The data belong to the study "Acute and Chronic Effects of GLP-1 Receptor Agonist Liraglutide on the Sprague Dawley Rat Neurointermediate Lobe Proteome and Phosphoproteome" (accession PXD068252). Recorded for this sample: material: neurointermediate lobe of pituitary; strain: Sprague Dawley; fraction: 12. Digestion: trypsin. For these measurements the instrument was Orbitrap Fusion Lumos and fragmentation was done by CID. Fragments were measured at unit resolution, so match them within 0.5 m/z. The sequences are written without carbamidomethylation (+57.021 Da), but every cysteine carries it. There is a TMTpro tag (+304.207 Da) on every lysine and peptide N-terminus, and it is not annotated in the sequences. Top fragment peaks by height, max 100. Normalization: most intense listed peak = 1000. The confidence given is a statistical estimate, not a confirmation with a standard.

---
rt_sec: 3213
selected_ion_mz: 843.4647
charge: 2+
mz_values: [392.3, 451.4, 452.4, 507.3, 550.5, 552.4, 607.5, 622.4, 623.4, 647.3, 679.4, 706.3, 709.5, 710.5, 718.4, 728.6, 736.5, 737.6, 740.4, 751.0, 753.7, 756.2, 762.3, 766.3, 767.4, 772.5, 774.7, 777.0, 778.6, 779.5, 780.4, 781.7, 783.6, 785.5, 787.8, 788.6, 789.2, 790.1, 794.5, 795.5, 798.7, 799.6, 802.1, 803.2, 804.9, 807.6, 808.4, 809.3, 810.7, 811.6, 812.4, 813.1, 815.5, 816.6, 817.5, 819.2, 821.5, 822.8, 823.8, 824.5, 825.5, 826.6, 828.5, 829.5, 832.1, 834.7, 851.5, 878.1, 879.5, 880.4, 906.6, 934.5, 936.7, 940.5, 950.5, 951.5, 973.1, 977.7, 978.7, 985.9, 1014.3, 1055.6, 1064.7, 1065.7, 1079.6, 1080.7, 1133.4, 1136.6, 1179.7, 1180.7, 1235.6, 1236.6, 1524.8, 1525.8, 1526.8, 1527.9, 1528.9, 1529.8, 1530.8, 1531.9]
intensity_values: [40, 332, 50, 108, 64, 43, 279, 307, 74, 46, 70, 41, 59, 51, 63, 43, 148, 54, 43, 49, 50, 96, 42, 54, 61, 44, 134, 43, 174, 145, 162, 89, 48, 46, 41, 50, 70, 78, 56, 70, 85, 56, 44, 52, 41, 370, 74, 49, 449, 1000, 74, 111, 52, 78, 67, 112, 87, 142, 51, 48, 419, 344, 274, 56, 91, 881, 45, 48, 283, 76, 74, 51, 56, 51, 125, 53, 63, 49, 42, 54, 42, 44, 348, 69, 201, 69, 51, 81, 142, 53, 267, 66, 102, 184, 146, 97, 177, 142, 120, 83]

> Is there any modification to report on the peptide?
No, none to report.

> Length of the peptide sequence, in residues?
11 residues in total.

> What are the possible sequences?
SDDSAVAEGVK
Chance of being right: 99%

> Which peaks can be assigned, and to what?
  451.4 y1
  550.5 y2
  607.5 y3
  736.5 y4
  807.6 y5
  906.6 y6
  977.7 y7
  1064.7 y8
  1179.7 y9
  392.3 b1
  507.3 b2
  622.4 b3
  709.5 b4
  780.4 b5
  879.5 b6
  950.5 b7
  1079.6 b8
  1136.6 b9
  1235.6 b10
  718.4 y4-H2O
  762.3 b5-H2O
  851.5 a6
  834.7 precursor-H2O++
  452.4 y1 iso1
  623.4 b3 iso1
  737.6 y4 iso1
  808.4 y5 iso1
  880.4 b6 iso1
  951.5 b7 iso1
  1065.7 y8 iso1
  1080.7 b8 iso1
  1180.7 y9 iso1
  1236.6 b10 iso1

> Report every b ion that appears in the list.
b1, b2, b3, b4, b5, b6, b7, b8, b9 and b10.

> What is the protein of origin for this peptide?
AT-rich interactive domain-containing protein 4A (Arid4a, A0A0G2K094), residues 906 to 916 (shared; other genes: 1).

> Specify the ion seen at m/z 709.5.
m/z 709.5: b4, the first 4 residues (SDDS), charge 1+.